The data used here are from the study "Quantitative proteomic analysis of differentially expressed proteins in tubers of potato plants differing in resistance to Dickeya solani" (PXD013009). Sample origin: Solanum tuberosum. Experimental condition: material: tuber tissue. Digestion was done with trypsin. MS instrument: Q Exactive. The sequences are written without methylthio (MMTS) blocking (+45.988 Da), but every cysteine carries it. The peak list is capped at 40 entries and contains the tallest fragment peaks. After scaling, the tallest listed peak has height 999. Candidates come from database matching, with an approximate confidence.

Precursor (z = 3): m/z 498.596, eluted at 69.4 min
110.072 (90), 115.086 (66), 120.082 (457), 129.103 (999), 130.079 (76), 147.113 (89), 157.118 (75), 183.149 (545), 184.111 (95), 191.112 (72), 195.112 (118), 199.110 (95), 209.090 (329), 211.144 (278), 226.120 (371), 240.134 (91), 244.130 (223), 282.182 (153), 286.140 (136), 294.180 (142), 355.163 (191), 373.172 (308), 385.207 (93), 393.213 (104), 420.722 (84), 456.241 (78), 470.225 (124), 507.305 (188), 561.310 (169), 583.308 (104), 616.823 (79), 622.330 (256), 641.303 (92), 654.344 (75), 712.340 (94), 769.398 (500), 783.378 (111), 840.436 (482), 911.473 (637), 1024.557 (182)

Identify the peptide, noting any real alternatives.
  DKEPLAAFDRFGK 99%

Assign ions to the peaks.
y1 (147.113); y4 (507.305); y5 (622.330); y6 (769.398); y6++ (385.207); y7 (840.436); y7++ (420.722); y8 (911.473); y8++ (456.241); y9 (1024.557); y10++ (561.310); b2 (244.130); b3 (373.172); b4 (470.225); b5 (583.308); b6 (654.344); y1-H2O (129.103); y11-H2O++ (616.823); b2-H2O (226.120); b3-H2O (355.163); internal PL-CO (183.149); internal PL (211.144); internal PLA (282.182); F immonium (120.082)

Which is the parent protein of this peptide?
Probable linoleate 9S-lipoxygenase 3 (LOX1.3, Q43189), residues 798 to 810 (not unique: other genes encoding it, 7).

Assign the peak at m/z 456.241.
m/z 456.241 is identified as y8++, representing the last 8 residues (AAFDRFGK), charge 2+.